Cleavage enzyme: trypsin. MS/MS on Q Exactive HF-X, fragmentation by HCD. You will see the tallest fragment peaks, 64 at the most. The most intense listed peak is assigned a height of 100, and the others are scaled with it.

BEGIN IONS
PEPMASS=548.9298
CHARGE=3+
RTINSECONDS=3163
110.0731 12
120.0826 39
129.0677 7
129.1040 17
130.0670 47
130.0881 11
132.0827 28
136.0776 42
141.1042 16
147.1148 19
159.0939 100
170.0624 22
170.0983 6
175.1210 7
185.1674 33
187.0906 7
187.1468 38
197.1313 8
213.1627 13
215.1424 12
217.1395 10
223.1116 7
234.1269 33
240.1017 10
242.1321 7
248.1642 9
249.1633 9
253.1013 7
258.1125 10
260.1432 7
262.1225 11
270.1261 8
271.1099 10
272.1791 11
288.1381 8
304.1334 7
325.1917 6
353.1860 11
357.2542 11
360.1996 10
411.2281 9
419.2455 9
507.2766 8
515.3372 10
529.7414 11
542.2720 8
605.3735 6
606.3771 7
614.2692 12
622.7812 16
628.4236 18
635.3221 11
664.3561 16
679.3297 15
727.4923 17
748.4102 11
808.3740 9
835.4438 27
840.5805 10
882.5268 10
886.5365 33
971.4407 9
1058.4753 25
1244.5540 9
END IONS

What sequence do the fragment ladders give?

The precursor at m/z 548.9298 with charge 3+ has a neutral mass of 1643.768 Da.

y ladder, starting at 19.018 for water plus a proton, read from the C-terminus:
y1 147.1148: +128.0970 = K
y2 248.1642: +101.0494 = T
y3 411.2281: +163.0639 = Y
y4 542.2720: +131.0439 = M
y5 679.3297: +137.0577 = H
y6 808.3740: +129.0443 = E
y7 971.4407: +163.0667 = Y
y8 1058.4753: +87.0346 = S
y9 1244.5540: +186.0787 = W
Taking the last y ion from MH+ leaves 400.22 = residues not identified by this step

Together the steps give [400.22 Da]WSYEHMYTK, with each open stretch written as its mass.

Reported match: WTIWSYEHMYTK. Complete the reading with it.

400.22 = WTI (calculated 400.211)
Total: 1643.744 Da calculated, 1643.768 Da from the precursor.

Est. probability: 99%
Matched peaks: 110.0731 is immonium H, 129.1040 is y1-H2O, 130.0881 is y1-NH3, 136.0776 is immonium Y, 147.1148 is y1, 159.0939 is immonium W, 248.1642 is y2, 260.1432 is a2, 270.1261 is b2-H2O, 288.1381 is b2, 411.2281 is y3, 529.7414 is y8²⁺, 542.2720 is y4, 614.2692 is y9-NH3²⁺, 622.7812 is y9²⁺, 679.3297 is y5, 808.3740 is y6, 971.4407 is y7, 1058.4753 is y8, 1244.5540 is y9